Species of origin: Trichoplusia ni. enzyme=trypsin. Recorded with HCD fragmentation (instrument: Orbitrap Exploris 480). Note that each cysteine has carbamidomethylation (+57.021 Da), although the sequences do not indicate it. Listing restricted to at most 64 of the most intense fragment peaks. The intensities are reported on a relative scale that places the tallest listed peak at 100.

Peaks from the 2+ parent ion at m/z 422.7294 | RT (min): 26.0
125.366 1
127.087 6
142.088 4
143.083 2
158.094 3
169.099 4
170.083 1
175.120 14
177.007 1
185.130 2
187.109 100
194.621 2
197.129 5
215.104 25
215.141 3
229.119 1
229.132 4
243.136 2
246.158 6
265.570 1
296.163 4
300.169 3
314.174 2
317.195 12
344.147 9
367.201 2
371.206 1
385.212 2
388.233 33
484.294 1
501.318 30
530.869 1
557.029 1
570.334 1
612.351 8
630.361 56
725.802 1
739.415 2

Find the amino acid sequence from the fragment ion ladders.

Precursor m/z 422.7294, charge 2+, neutral mass 843.444 Da.

y series, C-terminal end first, starting from the mass of water plus a proton (19.018):
y1 175.120: +156.102 = R
y2 246.158: +71.038 = A
y3 317.195: +71.037 = A
y4 388.233: +71.038 = A
y5 501.318: +113.085 = L/I
y6 630.361: +129.043 = E
From the final y ion to the full peptide (MH+): 214.09 = a gap that could be D + V

Beginning at a proton (1.007), read the b ions from the N-terminus:
b2 215.104: +214.097 = a gap that could be D + V
b3 344.147: +129.043 = E

So far the sequence reads {214.097}ELAAAR, with masses in place of the unread parts. L is written for L/I.

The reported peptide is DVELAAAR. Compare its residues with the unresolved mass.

DV weighs 214.095, for the gap of 214.097.
The peptide's calculated mass is 843.445 Da.

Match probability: 99%
Interpreted peaks: 187.109 a2, 630.361 y6, 388.233 y4, 501.318 y5, 215.104 b2, 175.120 y1, 317.195 y3, 344.147 b3, 612.351 y6-H2O, 246.158 y2, 229.132 y2-NH3, 296.163 internal-ELA-H2O, 158.094 y1-NH3, 215.141 internal-EL-CO, 300.169 y3-NH3, 314.174 internal-ELA, 143.083 internal-AA, 385.212 internal-ELAA, 185.130 internal-LA, 194.621 y4++, 243.136 internal-EL, 484.294 y5-NH3, 371.206 y4-NH3, 229.119 internal-VE